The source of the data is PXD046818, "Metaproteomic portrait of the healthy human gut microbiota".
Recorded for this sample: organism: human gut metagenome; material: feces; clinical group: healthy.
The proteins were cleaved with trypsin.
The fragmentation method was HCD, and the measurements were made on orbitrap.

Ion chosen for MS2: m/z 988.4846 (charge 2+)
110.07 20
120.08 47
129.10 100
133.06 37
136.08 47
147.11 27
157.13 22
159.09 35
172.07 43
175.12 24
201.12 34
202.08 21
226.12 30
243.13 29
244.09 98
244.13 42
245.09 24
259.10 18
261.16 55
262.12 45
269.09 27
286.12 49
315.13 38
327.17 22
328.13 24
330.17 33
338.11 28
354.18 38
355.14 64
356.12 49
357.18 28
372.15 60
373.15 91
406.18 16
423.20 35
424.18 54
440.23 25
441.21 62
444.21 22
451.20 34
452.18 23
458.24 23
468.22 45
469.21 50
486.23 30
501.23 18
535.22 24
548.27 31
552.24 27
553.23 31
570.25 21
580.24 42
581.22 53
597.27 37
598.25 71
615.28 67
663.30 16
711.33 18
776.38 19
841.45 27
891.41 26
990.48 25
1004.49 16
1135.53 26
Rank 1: DQAGIDKIMIDLDGTENK [99%]
Mods: none | Formula: C82H138N22O32S | Calculated monoisotopic mass: 1974.9568 Da | Error: -1.1 ppm | Matched intensity: 27% | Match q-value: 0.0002
Fragment assignments: 147.11 is y1, 261.16 is y2, 548.27 is y5, 663.30 is y6, 776.38 is y7, 891.41 is y8, 1004.49 is y9, 1135.53 is y10, 244.09 is b2, 315.13 is b3, 372.15 is b4, 841.45 is b8, 129.10 is y1-H2O, 244.13 is y2-NH3, 711.33 is b7-NH3, 357.18 is AGID internal